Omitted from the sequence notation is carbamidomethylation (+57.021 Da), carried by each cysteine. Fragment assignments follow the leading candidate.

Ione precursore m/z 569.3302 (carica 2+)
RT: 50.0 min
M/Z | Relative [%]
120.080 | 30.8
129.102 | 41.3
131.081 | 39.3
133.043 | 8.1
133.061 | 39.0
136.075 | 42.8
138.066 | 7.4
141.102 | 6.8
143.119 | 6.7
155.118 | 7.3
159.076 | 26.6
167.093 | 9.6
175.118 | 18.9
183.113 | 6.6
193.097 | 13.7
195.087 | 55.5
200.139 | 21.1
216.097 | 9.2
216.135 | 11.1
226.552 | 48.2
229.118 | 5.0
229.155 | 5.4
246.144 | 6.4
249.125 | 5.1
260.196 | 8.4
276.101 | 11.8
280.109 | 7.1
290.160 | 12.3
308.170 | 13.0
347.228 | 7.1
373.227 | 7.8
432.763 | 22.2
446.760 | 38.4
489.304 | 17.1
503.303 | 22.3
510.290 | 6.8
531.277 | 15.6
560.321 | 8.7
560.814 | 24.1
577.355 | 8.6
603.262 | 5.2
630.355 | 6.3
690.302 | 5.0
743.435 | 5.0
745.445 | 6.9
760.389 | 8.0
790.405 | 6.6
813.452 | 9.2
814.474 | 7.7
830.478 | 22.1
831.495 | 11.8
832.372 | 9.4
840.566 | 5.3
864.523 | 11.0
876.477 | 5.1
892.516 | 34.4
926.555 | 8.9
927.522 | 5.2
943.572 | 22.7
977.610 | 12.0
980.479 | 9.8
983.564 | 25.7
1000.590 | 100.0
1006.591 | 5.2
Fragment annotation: 133.061 -> y1 +N; 246.144 -> y2 +I; 830.478 -> y7; 943.572 -> y8 +I; 1000.590 -> y9 +G; 195.087 -> b2 +HG; 308.170 -> b3 +I; 577.355 -> b5 +LR; 745.445 -> b7 +PA; 373.227 -> b7^2; 892.516 -> b8 +F; 446.760 -> b8^2; 503.303 -> b9^2 +I; 229.118 -> y2-NH3; 813.452 -> y7-NH3; 983.564 -> y9-NH3; 290.160 -> b3-H2O; 167.093 -> a2; 864.523 -> a8; 560.321 -> precursor-H2O^2; 560.814 -> precursor-NH3^2; 120.080 -> imm. F
Peptide candidates: {"HGILRPAFIN": 0.99}
Modified residues: none
Precursor mass error: +0.3 ppm
Share of listed intensity explained: 49%
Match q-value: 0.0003
From protein: Aspartate carbamoyltransferase (pyrB, A0ABX5QUT0)
Position in protein: 134-143
Species: Fervidobacterium changbaicum
Measured neutral mass: 1136.646 Da
Peptide ends: one end was not made by the enzyme

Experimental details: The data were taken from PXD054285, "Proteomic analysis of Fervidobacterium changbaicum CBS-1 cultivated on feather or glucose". Sample organism: Fervidobacterium changbaicum. Sample conditions: strain: CBS-1; genome: CP026721. Digestion: trypsin. MS instrument: Orbitrap Exploris 480.